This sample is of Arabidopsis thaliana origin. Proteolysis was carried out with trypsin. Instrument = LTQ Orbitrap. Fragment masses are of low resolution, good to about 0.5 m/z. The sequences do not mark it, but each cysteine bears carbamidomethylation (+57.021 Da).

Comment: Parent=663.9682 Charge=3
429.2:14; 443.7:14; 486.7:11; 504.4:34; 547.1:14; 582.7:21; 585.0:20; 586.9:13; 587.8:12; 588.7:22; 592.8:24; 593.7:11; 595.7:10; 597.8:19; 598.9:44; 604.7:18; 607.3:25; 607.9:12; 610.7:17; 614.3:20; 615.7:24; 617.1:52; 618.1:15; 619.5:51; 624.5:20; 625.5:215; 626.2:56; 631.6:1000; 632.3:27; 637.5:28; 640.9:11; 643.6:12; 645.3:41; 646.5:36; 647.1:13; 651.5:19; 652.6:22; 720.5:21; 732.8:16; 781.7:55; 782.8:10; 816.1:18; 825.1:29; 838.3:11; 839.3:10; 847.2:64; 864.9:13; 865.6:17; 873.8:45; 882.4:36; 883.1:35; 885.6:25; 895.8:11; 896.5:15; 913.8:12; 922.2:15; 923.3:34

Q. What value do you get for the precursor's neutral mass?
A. First m/z − 1.00728, then × 3: 1988.883 Da.

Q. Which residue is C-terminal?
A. That is lysine (K).

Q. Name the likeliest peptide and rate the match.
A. AKNDLHHS[+79.9663]PQHPNTADK
Reliability: 99%
Other contenders: none

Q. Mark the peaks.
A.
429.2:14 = ?; 443.7:14 = ?; 486.7:11 = ?; 504.4:34 = y9++; 547.1:14 = ?; 582.7:21 = ?; 585.0:20 = ?; 586.9:13 = ?; 587.8:12 = ?; 588.7:22 = ?; 592.8:24 = ?; 593.7:11 = ?; 595.7:10 = ?; 597.8:19 = ?; 598.9:44 = ?; 604.7:18 = ?; 607.3:25 = y11-H3PO4++; 607.9:12 = ?; 610.7:17 = ?; 614.3:20 = ?; 615.7:24 = ?; 617.1:52 = ?; 618.1:15 = ?; 619.5:51 = ?; 624.5:20 = b11-H3PO4++; 625.5:215 = ?; 626.2:56 = ?; 631.6:1000 = p-H3PO4+++; 632.3:27 = ?; 637.5:28 = ?; 640.9:11 = ?; 643.6:12 = ?; 645.3:41 = y6; 646.5:36 = ?; 647.1:13 = ?; 651.5:19 = ?; 652.6:22 = ?; 720.5:21 = ?; 732.8:16 = ?; 781.7:55 = ?; 782.8:10 = ?; 816.1:18 = ?; 825.1:29 = ?; 838.3:11 = ?; 839.3:10 = ?; 847.2:64 = ?; 864.9:13 = ?; 865.6:17 = ?; 873.8:45 = b16-H3PO4++; 882.4:36 = ?; 883.1:35 = ?; 885.6:25 = b8-H3PO4; 895.8:11 = ?; 896.5:15 = ?; 913.8:12 = ?; 922.2:15 = ?; 923.3:34 = ?

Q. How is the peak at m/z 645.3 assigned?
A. The signal at m/z 645.3 corresponds to y6, namely the last 6 residues (PNTADK), charge 1+.

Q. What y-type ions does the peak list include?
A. y6 and y9.

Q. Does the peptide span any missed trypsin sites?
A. Uncut after K2; total 1.